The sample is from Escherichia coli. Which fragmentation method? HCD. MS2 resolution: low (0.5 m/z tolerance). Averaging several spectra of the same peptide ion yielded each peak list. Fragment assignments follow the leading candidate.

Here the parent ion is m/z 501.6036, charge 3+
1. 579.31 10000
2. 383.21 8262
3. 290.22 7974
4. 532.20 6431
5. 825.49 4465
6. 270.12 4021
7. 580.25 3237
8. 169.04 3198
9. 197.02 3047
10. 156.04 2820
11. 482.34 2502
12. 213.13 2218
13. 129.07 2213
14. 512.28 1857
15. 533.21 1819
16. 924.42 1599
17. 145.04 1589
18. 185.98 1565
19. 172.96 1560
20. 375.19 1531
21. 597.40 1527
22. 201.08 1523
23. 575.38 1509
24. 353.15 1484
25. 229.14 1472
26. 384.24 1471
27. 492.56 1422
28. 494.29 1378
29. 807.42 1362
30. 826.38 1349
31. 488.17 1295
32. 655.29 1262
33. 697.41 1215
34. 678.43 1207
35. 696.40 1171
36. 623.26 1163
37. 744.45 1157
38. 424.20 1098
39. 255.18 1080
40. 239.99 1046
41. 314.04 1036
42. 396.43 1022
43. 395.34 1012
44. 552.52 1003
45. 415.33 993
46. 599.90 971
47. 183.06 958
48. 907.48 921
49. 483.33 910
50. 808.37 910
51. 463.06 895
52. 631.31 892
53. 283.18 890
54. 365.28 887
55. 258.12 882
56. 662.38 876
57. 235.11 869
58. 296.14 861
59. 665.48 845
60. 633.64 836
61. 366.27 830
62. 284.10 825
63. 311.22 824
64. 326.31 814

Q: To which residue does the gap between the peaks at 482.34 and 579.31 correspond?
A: Here the gap is 96.97, a match for proline (P) with its residue mass of 97.05.

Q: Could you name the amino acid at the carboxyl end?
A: H, that is, histidine.

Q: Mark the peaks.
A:
y1 +H: 156.04
y2 +G: 213.13
y3 +G: 270.12
y4 +I: 383.21
y5 +V: 482.34
y6 +P: 579.31
y6^2+: 290.22
y7 +V: 678.43
y8 +E: 807.42
b6: 597.40
b7 +V: 696.40
b8 +E: 825.49
b9 +V: 924.42
b3-18: 296.14
b14-18^2+: 665.48
y4 13C: 384.24
y5 13C: 483.33
y6 13C: 580.25
y8 13C: 808.37
b8 13C: 826.38

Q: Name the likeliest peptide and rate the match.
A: {"GKQPGEVEVPVIGGH": "99%"}

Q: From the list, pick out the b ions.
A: b6, b7, b8 and b9.